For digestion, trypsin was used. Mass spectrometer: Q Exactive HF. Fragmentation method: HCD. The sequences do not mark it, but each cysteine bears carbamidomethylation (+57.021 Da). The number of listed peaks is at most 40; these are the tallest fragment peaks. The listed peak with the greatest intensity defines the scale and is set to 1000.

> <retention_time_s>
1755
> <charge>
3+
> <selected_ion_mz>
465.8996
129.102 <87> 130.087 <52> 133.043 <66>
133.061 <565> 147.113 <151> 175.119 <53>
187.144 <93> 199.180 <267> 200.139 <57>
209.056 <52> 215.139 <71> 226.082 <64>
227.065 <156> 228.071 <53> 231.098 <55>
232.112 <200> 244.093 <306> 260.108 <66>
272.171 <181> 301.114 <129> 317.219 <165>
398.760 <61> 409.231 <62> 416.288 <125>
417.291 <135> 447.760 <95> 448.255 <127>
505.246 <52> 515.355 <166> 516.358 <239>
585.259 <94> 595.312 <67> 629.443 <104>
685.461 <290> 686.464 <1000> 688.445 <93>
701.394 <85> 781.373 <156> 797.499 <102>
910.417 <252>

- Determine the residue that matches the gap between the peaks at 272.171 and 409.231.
  Gap: 137.060 | Match: histidine (H) | Residue mass: 137.059

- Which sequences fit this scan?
  LLCVEGEWHPR [0.99]

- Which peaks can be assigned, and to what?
  a2 = 199.180, y7 = 910.417, y2 = 272.171, y6 = 781.373, y9++ = 585.259, y4 = 595.312, Imm-C(cam) = 133.043, y3 = 409.231, y1 = 175.119, y8++ = 505.246
Probably mixed in: DQGIVVGIK (2+, m/z 464.78): y1 = 147.113, b2 = 244.093, b3 = 301.114, y3 = 317.219, y4 = 416.288, y5 = 515.355, y7 = 685.461